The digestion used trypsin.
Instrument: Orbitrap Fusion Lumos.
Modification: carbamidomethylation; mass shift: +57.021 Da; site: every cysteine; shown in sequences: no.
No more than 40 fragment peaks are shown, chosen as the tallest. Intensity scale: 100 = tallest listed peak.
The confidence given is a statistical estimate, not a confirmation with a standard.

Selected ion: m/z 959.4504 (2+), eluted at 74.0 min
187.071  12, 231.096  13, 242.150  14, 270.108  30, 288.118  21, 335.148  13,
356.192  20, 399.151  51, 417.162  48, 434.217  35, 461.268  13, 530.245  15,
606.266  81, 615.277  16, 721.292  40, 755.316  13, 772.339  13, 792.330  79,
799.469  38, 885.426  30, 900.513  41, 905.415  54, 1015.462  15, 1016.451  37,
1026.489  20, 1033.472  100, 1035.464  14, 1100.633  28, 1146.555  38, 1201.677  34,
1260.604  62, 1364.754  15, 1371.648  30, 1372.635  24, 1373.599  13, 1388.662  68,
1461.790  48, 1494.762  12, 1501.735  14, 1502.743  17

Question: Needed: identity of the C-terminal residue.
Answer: Arginine [R].

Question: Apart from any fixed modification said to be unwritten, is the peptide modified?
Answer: No, there is none to report.

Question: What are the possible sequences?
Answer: DATEIQNIQIADGDVCR, very strong, 99%

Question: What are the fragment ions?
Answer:
- 187.071: b2
- 231.096: internal TE
- 242.150: internal IQ
- 270.108: b3-H2O
- 288.118: b3
- 335.148: y2
- 356.192: internal IQN
- 399.151: b4-H2O
- 417.162: b4
- 434.217: y3
- 530.245: b5
- 606.266: y5
- 721.292: y6
- 755.316: b7-NH3
- 772.339: b7
- 792.330: y7
- 885.426: b8
- 905.415: y8
- 1015.462: y9-H2O
- 1016.451: y9-NH3
- 1033.472: y9
- 1146.555: y10
- 1260.604: y11
- 1388.662: y12
- 1501.735: y13
- 1502.743: y13 isotope

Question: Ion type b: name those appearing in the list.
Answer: b2, b3, b4, b5, b7 and b8.

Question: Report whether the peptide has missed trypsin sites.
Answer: None present.